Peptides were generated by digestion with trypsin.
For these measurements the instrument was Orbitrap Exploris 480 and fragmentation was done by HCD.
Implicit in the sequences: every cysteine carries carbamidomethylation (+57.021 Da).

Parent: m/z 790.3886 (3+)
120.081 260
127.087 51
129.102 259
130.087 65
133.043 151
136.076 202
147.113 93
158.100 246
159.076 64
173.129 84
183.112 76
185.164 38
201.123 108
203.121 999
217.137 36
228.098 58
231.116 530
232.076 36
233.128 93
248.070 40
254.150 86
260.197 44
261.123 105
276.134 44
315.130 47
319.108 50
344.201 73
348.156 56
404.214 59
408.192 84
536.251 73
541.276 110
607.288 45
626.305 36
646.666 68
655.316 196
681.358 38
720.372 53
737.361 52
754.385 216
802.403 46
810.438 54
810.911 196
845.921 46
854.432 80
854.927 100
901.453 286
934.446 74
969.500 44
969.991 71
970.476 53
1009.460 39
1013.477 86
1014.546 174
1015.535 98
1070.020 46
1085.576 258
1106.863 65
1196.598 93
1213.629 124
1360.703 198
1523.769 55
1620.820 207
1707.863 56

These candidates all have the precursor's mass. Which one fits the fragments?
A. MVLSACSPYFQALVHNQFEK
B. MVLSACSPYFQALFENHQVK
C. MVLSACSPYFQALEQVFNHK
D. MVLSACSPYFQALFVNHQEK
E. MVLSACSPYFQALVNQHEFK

The answer is D. Matches (b and y ions) = 17 for A, 18 for B, 17 for C, 21 for D and 17 for E.

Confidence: 99%
Fragment assignments:
147.113,y(1)
404.214,y(3)
541.276,y(4)
655.316,y(5)
754.385,y(6)
901.453,y(7)
1014.546,y(8)
1085.576,y(9)
1213.629,y(10)
1360.703,y(11)
1523.769,y(12)
1620.820,y(13)
810.911,y(13)(2+)
1707.863,y(14)
854.432,y(14)(2+)
934.446,y(15)(2+)
1013.477,y(17)(2+)
1070.020,y(18)(2+)
231.116,b(2)
344.201,b(3)
1009.460,b(9)
129.102,y(1)-H2O
130.087,y(1)-NH3
737.361,y(6)-NH3
1196.598,y(10)-NH3
802.403,y(13)-NH3(2+)
845.921,y(14)-NH3(2+)
203.121,a(2)
159.076,internal SA
173.129,internal LS-CO
183.112,internal LS-H2O
201.123,internal LS
232.076,internal AC
233.128,internal PY-CO
248.070,internal CS
261.123,internal PY
276.134,internal FQ
319.108,internal SAC
348.156,internal SPY
408.192,internal PYF
536.251,internal PYFQ
607.288,internal PYFQA
720.372,internal PYFQAL
120.081,imm(F)
133.043,imm(C(cam))
136.076,imm(Y)
854.927,y(14)(2+) M+1